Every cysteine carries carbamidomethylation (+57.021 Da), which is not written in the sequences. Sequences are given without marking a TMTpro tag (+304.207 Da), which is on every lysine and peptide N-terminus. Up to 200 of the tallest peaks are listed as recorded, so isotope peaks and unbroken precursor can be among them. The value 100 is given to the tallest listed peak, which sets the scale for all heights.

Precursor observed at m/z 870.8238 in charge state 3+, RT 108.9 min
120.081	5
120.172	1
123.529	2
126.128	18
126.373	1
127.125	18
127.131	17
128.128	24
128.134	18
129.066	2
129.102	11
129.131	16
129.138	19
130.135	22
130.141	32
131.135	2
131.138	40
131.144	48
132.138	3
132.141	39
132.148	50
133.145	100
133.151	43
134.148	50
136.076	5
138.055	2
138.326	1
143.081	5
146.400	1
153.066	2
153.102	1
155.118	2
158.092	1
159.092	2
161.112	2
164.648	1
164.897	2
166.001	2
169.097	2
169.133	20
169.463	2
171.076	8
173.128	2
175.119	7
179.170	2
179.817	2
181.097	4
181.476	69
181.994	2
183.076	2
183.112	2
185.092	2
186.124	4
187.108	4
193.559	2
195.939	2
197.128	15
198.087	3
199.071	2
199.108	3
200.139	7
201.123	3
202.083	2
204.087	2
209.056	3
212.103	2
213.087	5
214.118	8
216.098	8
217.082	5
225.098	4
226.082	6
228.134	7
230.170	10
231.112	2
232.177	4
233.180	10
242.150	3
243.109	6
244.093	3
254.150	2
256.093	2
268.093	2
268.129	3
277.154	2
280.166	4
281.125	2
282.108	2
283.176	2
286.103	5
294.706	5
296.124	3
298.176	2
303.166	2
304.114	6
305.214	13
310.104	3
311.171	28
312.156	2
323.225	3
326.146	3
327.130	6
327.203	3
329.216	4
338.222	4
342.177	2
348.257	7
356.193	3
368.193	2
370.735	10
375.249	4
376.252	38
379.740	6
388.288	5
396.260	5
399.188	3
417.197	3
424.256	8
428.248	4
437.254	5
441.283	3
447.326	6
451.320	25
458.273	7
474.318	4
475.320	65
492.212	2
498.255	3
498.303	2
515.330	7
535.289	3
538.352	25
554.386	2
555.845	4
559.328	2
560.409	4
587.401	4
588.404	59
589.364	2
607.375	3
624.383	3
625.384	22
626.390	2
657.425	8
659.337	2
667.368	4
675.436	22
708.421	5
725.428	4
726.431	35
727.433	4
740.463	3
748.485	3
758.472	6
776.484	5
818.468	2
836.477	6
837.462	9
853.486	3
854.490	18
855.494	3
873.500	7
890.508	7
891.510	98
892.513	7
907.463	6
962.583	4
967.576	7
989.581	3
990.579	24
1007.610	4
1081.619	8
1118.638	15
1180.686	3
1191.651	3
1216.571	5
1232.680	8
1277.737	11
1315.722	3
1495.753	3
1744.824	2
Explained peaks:
451.320,y1
538.352,y2
625.384,y3
726.431,y4
854.490,y5
967.576,y6
1081.619,y7
1180.686,y8
1277.737,y9
376.252,b1
475.320,b2
588.404,b3
675.436,b4
776.484,b5
891.510,b6
990.579,b7
1118.638,b8
1232.680,b9
607.375,y3-H2O
708.421,y4-H2O
836.477,y5-H2O
837.462,y5-NH3
657.425,b4-H2O
758.472,b5-H2O
873.500,b6-H2O
1315.722,b10-H2O
348.257,a1
447.326,a2
560.409,a3
748.485,a5
962.583,a7
169.133,int(PV-CO)
173.128,int(LS-CO)
181.097,int(TP-H2O)
183.112,int(LS-H2O)
186.124,int(VN-CO)
197.128,int(PV)
198.087,int(NT-H2O)
199.071,int(TD-H2O)
199.108,int(TP)
200.139,int(VQ-CO)
201.123,int(LS)
214.118,int(VN)
216.098,int(NT)
217.082,int(TD)
228.134,int(VQ)
242.150,int(LQ)
243.109,int(QN)
280.166,int(TPV-H2O)
286.103,int(STD-H2O)
298.176,int(TPV)
304.114,int(STD)
311.171,int(PVN)
327.203,int(VNL)
342.177,int(VQN)
356.193,int(NLQ)
417.197,int(LSTD)
424.256,int(PVNL)
305.214,tag ion
126.128,tag reporter
127.125,tag reporter
127.131,tag reporter
128.128,tag reporter
128.134,tag reporter
129.131,tag reporter
129.138,tag reporter
130.135,tag reporter
130.141,tag reporter
131.135,tag reporter
131.138,tag reporter
131.144,tag reporter
132.138,tag reporter
132.141,tag reporter
132.148,tag reporter
133.145,tag reporter
133.151,tag reporter
134.148,tag reporter
626.390,y3 isotope
727.433,y4 isotope
855.494,y5 isotope
892.513,b6 isotope
First choice: AVLSTDVQNTPVNLQTSSK
Estimated confidence: 99%
Also possible: none in contention
Modifications: only the fixed ones | Elemental formula: C100[13C]14H194N26[15N]4O38 | Theoretical neutral mass: 2609.4521 Da | Precursor mass error: -1.0 ppm | Intensity explained: 77% | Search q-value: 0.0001 | Neutral mass: 2609.450 Da | Order not shown by the fragments: none

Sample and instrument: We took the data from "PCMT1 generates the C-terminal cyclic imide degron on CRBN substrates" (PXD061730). The study covers Homo sapiens and Mus musculus. Sample conditions: run type: fraction series; material: hippocampus; tmt channels: wild type and Crbn knockout mice (4 each); fraction: 14. Proteolytic enzyme: trypsin. Note that the data were acquired on Orbitrap Eclipse with HCD fragmentation.